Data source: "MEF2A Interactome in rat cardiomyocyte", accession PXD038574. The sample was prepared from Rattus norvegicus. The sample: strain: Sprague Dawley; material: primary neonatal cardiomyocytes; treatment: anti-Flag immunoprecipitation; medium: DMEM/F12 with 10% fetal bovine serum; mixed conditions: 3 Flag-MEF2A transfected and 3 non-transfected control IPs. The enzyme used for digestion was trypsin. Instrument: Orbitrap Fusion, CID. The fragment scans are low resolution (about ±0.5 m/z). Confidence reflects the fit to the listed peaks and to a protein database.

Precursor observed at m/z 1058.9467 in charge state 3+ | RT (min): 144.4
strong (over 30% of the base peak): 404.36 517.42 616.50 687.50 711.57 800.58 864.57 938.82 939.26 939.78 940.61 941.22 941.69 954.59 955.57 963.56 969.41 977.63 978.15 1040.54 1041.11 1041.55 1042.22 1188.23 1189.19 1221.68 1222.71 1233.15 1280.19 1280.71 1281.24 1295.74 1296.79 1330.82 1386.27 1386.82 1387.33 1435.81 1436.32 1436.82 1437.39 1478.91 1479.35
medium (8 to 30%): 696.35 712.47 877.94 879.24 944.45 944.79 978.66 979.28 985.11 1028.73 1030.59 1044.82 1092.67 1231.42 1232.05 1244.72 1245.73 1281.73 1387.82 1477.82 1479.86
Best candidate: [iTRAQ8plex]-VLVALYEEPEK[iTRAQ8plex]PTSALDFLK[iTRAQ8plex]
Probability: 0.99
Bond coverage: 11 of 19
Protein: RCG31143 (Mycbp, A6IS38)
Location: 30-49
Order taken from the database: P9-E10, P12-D17, F18-K20
Assigned peaks: 404.36 -> b1, 517.42 -> b2, 616.50 -> b3, 687.50 -> b4, 711.57 -> y3, 712.47 -> y3 M+1, 800.58 -> b5, 864.57 -> y10^2, 940.61 -> b11^2, 963.56 -> b6, 977.63 -> y12^2, 1030.59 -> b13-H2O^2, 1092.67 -> b7, 1188.23 -> y15^2, 1221.68 -> b8, 1222.71 -> b8 M+1, 1233.15 -> b17^2, 1244.72 -> y16^2, 1280.71 -> y17^2, 1295.74 -> y9, 1296.79 -> y9 M+1, 1386.27 -> y19^2